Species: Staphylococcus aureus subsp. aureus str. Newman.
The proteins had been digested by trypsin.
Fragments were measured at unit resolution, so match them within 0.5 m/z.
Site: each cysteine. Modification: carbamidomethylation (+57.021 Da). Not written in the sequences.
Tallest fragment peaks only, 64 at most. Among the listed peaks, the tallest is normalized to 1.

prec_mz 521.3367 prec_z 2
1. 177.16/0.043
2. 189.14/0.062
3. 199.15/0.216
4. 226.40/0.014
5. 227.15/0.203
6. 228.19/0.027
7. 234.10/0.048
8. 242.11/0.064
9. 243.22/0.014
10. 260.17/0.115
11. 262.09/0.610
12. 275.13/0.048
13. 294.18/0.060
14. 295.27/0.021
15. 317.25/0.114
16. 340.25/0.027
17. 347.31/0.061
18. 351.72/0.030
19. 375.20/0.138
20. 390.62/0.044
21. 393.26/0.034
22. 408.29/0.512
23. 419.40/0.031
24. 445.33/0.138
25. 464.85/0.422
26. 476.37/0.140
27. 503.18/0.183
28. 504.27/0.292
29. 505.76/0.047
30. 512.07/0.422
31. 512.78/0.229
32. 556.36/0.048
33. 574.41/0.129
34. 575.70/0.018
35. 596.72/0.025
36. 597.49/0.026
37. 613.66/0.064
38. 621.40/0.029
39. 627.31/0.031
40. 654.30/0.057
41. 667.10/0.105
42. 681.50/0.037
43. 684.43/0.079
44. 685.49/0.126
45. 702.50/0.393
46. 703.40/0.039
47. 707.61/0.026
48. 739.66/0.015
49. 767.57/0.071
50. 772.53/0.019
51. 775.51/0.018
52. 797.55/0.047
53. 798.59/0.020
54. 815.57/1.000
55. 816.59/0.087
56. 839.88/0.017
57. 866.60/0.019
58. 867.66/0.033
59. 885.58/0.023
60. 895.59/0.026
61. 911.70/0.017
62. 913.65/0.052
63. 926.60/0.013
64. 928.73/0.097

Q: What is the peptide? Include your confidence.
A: ILIQEGIKK
Match confidence: almost certain

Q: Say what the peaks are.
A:
199.15  a2
227.15  b2
275.13  y2
340.25  b3
408.29  y7^2
445.33  y4
464.85  y8^2
512.07  precursor-18^2
556.36  y5-18
574.41  y5
597.49  b5
654.30  b6
684.43  y6-18
685.49  y6-17
702.50  y6
703.40  y6 13C
767.57  b7
797.55  y7-18
815.57  y7
816.59  y7 13C
867.66  a8
895.59  b8
928.73  y8

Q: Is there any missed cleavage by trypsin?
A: 1, located after K8.

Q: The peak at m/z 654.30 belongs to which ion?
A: The peak at m/z 654.30 is b6: the first 6 residues (ILIQEG), charge 1+.

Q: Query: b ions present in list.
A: b2, b3, b5, b6, b7 and b8.

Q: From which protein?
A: Putative TrmH family tRNA/rRNA methyltransferase (NWMN_0494, Q9AGT0), residues 25 to 33.